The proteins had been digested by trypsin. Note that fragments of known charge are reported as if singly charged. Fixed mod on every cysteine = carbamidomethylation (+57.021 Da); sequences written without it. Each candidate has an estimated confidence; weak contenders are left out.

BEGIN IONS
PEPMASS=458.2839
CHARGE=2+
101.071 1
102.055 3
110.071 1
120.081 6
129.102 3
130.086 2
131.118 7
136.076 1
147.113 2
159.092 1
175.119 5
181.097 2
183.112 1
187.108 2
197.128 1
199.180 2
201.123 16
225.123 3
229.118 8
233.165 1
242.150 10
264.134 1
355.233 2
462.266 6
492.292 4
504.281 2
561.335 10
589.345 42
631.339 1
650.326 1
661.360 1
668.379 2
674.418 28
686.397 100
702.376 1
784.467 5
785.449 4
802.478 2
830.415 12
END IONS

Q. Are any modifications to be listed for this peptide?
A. No, none to report.

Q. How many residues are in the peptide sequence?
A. Residues: 8.

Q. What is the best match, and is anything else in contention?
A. LQLVSSLR, probability 99%

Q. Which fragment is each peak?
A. 175.119: y1; 462.266: y4; 561.335: y5; 674.418: y6; 802.478: y7; 242.150: b2; 355.233: b3; 784.467: y7-H2O; 785.449: y7-NH3; 225.123: b2-NH3; 101.071: Q immonium

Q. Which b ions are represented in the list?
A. b2 and b3.

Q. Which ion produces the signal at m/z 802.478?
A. Peak m/z 802.478 -> y7: the last 7 residues (QLVSSLR), charge 1+.